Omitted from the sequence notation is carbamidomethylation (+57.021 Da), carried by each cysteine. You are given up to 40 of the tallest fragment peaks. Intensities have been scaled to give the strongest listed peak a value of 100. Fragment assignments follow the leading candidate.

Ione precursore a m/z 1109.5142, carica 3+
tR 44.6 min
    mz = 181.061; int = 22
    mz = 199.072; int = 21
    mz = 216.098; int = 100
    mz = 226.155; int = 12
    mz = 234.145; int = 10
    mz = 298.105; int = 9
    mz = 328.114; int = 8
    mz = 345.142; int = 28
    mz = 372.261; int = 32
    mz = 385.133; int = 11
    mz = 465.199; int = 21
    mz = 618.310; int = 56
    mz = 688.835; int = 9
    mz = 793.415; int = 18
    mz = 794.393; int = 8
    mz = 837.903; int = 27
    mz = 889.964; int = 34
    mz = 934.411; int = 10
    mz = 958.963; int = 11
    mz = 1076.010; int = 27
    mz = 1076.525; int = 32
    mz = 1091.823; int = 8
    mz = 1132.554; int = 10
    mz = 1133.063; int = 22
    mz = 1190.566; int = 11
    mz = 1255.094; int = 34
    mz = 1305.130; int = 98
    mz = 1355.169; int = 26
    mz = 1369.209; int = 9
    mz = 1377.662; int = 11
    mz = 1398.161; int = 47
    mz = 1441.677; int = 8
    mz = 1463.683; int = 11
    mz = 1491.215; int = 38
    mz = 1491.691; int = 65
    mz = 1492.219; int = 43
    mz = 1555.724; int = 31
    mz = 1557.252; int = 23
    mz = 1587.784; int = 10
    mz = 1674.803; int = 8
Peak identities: y3 at 372.261, y6 at 793.415, y11++ at 688.835, y13 at 1587.784, y13++ at 794.393, y14 at 1674.803, y14++ at 837.903, y16++ at 958.963, y18++ at 1076.010, y19++ at 1132.554, y22++ at 1305.130, y24++ at 1398.161, y26++ at 1491.215, y27++ at 1555.724, b2 at 216.098, b3 at 345.142, b2-NH3 at 199.072, b3-NH3 at 328.114, b4-NH3 at 385.133, int. PK at 226.155, y19++ 13C at 1133.063
Proposed sequence: SQEGESVTEDISFLESPNPENKDYEEPKK via the M+1 peak
Confidence: fairly confident
Competing matches: n/a
Formula: C142H217N35O57
Share of listed intensity explained: 57%
Source protein: Protein sel-1 homolog 1 (SEL1L, Q9UBV2)
Protein positions: 81-109
Organism: Homo sapiens
Measured neutral mass: 3325.521 Da (M+1 peak)

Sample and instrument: Material from Homo sapiens was analysed. The digest was prepared with trypsin. Fragmentation mode: HCD.